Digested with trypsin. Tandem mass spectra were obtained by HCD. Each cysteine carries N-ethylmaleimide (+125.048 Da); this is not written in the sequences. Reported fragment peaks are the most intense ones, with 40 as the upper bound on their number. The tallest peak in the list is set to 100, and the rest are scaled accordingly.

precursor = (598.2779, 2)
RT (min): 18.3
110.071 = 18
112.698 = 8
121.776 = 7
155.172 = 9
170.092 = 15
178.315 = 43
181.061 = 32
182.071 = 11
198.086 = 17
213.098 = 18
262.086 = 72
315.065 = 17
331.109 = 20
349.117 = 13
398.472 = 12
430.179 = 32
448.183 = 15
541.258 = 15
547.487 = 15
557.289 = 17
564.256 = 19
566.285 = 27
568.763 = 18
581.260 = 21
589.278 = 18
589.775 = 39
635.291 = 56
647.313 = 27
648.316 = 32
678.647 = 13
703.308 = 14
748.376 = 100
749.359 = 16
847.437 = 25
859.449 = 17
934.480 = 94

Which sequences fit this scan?
NM(ox)SVIAHVDHG
Estimated confidence: very high, 99%

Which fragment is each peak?
y2 +HG (213.098), y5 +HVD (564.256), y6 +A (635.291), y7 +I (748.376), y8 +V (847.437), y9 +S (934.480), y10^2+ +M(ox) (541.258), b2 +NM(ox) (262.086), b3 +S (349.117), b4 +V (448.183), b2-CH4SO (198.086), b3-H2O (331.109), b4-H2O (430.179), prec-CH4SO^2+ (566.285), prec-H2O^2+ (589.278), prec-NH3^2+ (589.775), immonium H (110.071)